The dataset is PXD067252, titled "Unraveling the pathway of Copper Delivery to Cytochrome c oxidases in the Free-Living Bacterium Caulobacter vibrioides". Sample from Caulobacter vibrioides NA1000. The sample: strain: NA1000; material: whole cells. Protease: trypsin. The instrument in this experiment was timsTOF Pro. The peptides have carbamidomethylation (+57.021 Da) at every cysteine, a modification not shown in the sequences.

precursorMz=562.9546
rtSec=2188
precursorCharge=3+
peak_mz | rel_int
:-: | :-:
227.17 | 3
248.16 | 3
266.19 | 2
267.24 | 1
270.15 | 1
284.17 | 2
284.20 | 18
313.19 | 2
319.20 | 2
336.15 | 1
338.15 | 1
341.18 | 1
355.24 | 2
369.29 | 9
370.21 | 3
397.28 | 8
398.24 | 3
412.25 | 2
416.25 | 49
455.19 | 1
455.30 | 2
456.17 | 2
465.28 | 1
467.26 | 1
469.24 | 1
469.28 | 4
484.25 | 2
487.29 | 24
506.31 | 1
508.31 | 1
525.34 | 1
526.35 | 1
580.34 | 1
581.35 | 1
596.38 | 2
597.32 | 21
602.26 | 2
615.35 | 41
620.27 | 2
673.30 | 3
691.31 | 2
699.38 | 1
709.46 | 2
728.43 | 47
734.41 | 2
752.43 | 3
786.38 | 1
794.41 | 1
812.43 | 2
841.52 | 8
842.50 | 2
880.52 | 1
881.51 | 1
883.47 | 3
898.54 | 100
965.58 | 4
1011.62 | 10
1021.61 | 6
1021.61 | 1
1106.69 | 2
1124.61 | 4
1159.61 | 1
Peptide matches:
* QADSAFALANTIAEHK - 90%
Molecular formula: C73H115N21O25 | Precursor mass error: +2.8 ppm | Protein: O-succinylhomoserine sulfhydrylase (metZ, A0A0H3C9I9) | Observed mass: 1685.842 Da | Residues whose order the peaks leave open: Q1-F6, N10-I12, A13-E14, H15-K16
Annotated peaks: 284.17 = y2, 341.18 = y6-NH3^2, 455.19 = b5-H2O, 456.17 = b5-NH3, 484.25 = y4, 602.26 = b6-H2O, 620.27 = b6, 673.30 = b7-H2O, 691.31 = b7, 786.38 = b8-H2O, 794.41 = y7-H2O, 812.43 = y7, 883.47 = y8
Probably mixed in: LIGLIQAPATK/2 at m/z 562.85, with 227.17 = b2, 284.20 = b3, 319.20 = y3, 397.28 = b4, 416.25 = y4, 487.29 = y5, 615.35 = y6, 709.46 = b7, 728.43 = y7, 841.52 = y8, 898.54 = y9, 1011.62 = y10